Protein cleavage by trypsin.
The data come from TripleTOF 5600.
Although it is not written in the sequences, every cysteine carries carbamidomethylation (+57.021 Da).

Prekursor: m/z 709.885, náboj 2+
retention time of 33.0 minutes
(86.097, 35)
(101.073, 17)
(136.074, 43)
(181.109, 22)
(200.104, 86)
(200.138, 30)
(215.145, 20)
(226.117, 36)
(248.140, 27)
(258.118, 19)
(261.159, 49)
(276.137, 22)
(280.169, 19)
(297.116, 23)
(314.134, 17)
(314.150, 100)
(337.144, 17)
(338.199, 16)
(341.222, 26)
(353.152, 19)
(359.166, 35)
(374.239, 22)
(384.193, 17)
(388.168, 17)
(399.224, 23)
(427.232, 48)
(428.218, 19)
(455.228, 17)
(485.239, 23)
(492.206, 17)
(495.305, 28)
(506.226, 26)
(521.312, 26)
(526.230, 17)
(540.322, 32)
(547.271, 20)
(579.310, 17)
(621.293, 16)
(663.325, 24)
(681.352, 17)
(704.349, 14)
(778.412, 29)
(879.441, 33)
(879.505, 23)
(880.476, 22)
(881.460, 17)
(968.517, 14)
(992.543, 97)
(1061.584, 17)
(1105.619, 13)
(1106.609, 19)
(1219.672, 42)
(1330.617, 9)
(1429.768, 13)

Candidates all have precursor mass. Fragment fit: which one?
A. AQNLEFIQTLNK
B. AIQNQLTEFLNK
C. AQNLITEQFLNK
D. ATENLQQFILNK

AQNLITEQFLNK, choice C. Matched b and y ions by option: 8 for A, 5 for B, 12 for C and 2 for D.

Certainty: 99%
Identified fragments:
m/z 86.097: immonium L/I
m/z 200.104: b2
m/z 248.140: internal QF-28
m/z 261.159: y2
m/z 276.137: internal QF
m/z 297.116: b3-17
m/z 314.150: b3
m/z 341.222: internal NLI
m/z 374.239: y3
m/z 427.232: b4
m/z 506.226: internal TEQF
m/z 521.312: y4
m/z 540.322: b5
m/z 778.412: y6
m/z 879.441: y7
m/z 992.543: y8
m/z 1105.619: y9
m/z 1219.672: y10